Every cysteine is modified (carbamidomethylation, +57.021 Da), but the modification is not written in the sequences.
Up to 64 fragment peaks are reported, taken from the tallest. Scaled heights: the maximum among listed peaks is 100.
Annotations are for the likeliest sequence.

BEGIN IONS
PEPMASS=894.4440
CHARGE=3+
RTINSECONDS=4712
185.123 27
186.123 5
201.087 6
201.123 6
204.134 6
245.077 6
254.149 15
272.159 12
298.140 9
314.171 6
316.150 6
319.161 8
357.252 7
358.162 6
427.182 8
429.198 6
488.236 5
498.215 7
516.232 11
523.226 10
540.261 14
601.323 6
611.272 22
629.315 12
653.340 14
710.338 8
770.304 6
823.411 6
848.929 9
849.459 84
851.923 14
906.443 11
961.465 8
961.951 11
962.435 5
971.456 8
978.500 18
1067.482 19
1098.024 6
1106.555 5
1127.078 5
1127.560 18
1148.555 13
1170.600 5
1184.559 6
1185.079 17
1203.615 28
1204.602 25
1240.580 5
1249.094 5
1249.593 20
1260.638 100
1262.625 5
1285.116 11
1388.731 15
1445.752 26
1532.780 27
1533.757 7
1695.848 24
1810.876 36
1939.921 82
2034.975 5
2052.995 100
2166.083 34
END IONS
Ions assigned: 2052.995 y17, 1260.638 y10, 849.459 y6, 1939.921 y16, 1810.876 y15, 2166.083 y18, 1203.615 y9, 1532.780 y13, 1445.752 y12, 1695.848 y14, 978.500 y7, 1388.731 y11, 540.261 y3, 653.340 y4, 629.315 b6, 961.951 y16-NH3++, 516.232 b5, 523.226 y3-NH3, 298.140 internal-DSL-H2O, 961.465 y7-NH3, 498.215 b5-H2O, 429.198 b4, 316.150 internal-DSL, 358.162 internal-LED, 601.323 a6, 1184.559 y20++, 201.123 internal-SL, 314.171 b3, 201.087 internal-AE, 245.077 internal-ED, 186.123 internal-GK, 1249.094 y21++, 488.236 a5, 1127.078 y19++, 1106.555 y8, 2034.975 y17-H2O, 1240.580 y21-NH3++
Candidate: LAEDSLLEDYSGKGPQEPVLW(diox)FR (0.85)
PTMs: dioxidation on W21 | Precursor error: +3.0 ppm | Intensity explained: 71% | Cleavages seen: 18 of 22 | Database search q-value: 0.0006 | Residues whose order the peaks leave open: L1-A2, P18-V19, W21-R23

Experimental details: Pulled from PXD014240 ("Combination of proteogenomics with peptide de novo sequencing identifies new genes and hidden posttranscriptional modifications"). Organism: Sordaria macrospora. The sample: strain: R19027 (wild type); genotype: wild type; genome: PRJNA391581; material: mycelium; time: 7 days; medium: BMM liquid medium; method: trypsin digestion, pH 8. Peptides were produced with trypsin as the protease.